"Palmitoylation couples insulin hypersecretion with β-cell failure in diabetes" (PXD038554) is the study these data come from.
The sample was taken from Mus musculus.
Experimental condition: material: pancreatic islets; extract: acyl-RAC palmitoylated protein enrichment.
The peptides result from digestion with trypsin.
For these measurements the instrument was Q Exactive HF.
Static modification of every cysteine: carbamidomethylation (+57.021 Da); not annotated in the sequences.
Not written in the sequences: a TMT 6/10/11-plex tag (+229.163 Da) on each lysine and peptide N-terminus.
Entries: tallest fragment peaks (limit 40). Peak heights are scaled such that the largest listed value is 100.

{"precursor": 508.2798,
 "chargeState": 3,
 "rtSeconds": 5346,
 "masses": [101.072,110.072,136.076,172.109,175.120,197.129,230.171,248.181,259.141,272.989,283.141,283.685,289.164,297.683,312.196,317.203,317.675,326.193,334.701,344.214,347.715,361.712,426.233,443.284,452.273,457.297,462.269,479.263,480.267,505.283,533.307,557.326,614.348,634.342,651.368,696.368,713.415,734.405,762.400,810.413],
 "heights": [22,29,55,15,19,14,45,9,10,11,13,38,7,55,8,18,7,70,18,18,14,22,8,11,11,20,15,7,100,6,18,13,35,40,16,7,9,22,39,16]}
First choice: NVNGVNYASVTR (firm, 99%)
Modified residues: only the fixed ones | Chemical formula: C62[13C]4H108N19[15N]O21 | Precursor error: +4.8 ppm | Intensity explained: 30% | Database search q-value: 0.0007 | Source protein: Cathepsin Z (Ctsz, Q9WUU7) | Protein positions: 72-83 | Protein's organism: Mus musculus | Order not fixed by the main ion series: S9-T11
Peak assignments: 136.08 immonium Y | 230.17 intact tag | 614.35 b4 | 175.12 y1 | 344.21 b1 | 533.31 y5 | 810.41 y7 | 462.27 y4 | 557.33 b3 | 443.28 b2 | 259.14 y2-NH3 | 713.42 b5 | 696.37 y6